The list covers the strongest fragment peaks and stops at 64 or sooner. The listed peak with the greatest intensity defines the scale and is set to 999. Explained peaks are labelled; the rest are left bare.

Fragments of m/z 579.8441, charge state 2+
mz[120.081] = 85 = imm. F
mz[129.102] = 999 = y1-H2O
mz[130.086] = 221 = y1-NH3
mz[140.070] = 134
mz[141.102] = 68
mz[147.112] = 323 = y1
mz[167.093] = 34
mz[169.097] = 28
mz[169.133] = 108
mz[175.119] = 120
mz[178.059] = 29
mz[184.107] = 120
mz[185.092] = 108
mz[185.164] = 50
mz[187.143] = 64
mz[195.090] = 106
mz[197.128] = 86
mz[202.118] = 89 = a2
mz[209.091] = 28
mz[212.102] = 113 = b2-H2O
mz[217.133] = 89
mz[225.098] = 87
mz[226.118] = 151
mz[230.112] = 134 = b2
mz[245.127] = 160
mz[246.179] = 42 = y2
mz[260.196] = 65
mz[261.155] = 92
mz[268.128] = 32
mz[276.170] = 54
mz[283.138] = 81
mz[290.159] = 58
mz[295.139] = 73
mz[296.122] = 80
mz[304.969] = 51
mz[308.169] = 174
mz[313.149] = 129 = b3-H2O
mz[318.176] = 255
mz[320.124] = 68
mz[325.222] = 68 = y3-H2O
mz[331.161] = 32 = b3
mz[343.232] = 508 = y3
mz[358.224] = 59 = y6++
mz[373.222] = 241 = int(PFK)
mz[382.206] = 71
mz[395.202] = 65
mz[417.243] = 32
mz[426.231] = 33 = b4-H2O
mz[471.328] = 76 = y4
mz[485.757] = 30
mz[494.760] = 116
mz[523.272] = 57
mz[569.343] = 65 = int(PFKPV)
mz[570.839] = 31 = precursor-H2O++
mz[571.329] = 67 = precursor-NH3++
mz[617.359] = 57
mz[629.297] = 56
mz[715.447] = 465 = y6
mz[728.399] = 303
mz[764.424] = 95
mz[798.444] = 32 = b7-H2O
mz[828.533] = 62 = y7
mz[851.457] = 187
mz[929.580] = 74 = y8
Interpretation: QTTLPFKPVK, very high, 99%
Modified residues: none
Elemental formula: C55H91N13O14
Calculated mass: 1157.6808 Da
Precursor mass error: -6.2 ppm
Backbone bonds with an ion: 7 of 9
Source protein: DNA topoisomerase 2-alpha (Top2a, Q01320)
Protein's organism: Mus musculus

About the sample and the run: Species of origin: Mus musculus. Recorded for this sample: material: male germ cells; fraction: fraction 5. Digestion: trypsin. The mass spectrometer used was Q Exactive HF, with HCD as the fragmentation method.